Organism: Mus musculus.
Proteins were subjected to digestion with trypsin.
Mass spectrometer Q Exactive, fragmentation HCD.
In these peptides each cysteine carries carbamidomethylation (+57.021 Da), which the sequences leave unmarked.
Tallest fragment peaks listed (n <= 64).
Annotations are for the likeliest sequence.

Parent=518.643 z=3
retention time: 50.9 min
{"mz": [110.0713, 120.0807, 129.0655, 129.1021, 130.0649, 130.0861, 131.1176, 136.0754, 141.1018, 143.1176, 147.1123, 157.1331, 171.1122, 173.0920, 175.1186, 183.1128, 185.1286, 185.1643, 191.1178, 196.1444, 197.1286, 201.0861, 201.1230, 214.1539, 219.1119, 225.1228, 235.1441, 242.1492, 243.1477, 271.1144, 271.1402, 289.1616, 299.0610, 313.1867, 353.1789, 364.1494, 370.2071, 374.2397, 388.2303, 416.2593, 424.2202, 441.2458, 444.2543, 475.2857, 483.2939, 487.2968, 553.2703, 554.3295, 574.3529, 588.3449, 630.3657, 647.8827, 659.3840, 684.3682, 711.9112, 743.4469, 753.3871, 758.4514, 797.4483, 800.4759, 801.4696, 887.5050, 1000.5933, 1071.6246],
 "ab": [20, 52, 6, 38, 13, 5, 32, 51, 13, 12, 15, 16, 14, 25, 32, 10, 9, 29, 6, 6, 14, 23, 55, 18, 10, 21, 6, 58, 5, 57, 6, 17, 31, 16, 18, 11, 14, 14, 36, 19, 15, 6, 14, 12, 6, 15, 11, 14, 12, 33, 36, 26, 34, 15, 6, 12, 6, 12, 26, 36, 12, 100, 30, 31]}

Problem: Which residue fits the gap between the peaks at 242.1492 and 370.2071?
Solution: Between the peaks lies a gap of 128.0579, matching glutamine (Q), for which the residue mass is 128.0586.

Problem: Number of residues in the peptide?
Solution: Peptide length = 13 residues.

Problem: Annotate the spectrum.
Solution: 175.1186 (y_1+ +R), 289.1616 (y_2+ +N), 388.2303 (y_3+ +V), 630.3657 (y_4+ +K[GG]), 743.4469 (y_5+ +L), 800.4759 (y_6+ +G), 887.5050 (y_7+ +S), 444.2543 (y_7++), 1000.5933 (y_8+ +I), 1071.6246 (y_9+ +A), 242.1492 (b_2+ +IQ), 370.2071 (b_3+ +Q), 483.2939 (b_4+ +L), 554.3295 (b_5+ +A), 647.8827 (y_11-H2O++), 711.9112 (y_12-H2O++), 225.1228 (b_2-NH3+), 353.1789 (b_3-NH3+), 214.1539 (a_2+), 313.1867 (internal QLA), 441.2458 (internal QQLA)

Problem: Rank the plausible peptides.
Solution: IQQLAISGLK[GG]VNR
Confidence: very high

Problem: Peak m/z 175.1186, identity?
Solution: What appears at m/z 175.1186 is y_1+, namely the last residue (R), charge 1+.

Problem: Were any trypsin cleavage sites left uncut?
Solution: No missed cleavages.